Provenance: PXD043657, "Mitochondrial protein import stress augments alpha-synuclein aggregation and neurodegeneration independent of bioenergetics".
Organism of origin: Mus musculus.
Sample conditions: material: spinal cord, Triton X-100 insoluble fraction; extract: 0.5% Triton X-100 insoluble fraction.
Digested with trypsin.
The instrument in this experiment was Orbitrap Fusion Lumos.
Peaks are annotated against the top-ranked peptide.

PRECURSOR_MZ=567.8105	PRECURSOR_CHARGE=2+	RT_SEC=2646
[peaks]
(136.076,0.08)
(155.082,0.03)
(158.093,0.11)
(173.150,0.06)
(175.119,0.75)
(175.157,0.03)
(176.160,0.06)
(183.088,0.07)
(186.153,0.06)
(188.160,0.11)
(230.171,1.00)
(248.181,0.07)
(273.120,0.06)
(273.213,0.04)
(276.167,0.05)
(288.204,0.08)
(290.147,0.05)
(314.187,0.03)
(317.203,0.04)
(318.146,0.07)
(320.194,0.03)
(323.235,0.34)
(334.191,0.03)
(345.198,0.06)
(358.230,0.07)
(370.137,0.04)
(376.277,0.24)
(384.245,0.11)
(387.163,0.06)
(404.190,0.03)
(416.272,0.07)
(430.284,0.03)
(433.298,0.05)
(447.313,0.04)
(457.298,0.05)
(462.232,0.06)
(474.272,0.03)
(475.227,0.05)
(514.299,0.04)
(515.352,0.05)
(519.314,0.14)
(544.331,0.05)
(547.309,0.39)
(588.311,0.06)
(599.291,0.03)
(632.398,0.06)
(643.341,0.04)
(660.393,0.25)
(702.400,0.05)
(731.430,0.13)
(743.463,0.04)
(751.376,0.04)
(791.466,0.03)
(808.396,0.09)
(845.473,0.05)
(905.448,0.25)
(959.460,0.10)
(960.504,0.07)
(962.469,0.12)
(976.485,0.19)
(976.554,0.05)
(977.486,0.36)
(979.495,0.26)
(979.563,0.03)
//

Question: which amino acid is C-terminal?
It is arginine (R).

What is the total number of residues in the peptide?
Number of residues: 8.

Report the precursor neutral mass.
Mass (neutral) 1133.606 Da, computed as (m/z − 1.00728) × 2.

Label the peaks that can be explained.
175.119 = y1 +R, 290.147 = y2 +D, 404.190 = y3 +N, 475.227 = y4 +A, 588.311 = y5 +L, 751.376 = y6 +Y, 808.396 = y7 +G, 384.245 = b2 +(+229.16)-PG, 547.309 = b3 +Y, 660.393 = b4 +L, 731.430 = b5 +A, 845.473 = b6 +N, 960.504 = b7 +D, 158.093 = y1-NH3, 273.120 = y2-NH3, 387.163 = y3-NH3, 519.314 = a3, 632.398 = a4, 136.076 = Imm-Y, 230.171 = cleaved tag

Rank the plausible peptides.
(+229.16)-PGYLANDR [0.99]

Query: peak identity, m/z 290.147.
That peak, m/z 290.147, is y2: the last 2 residues (DR), charge 1+.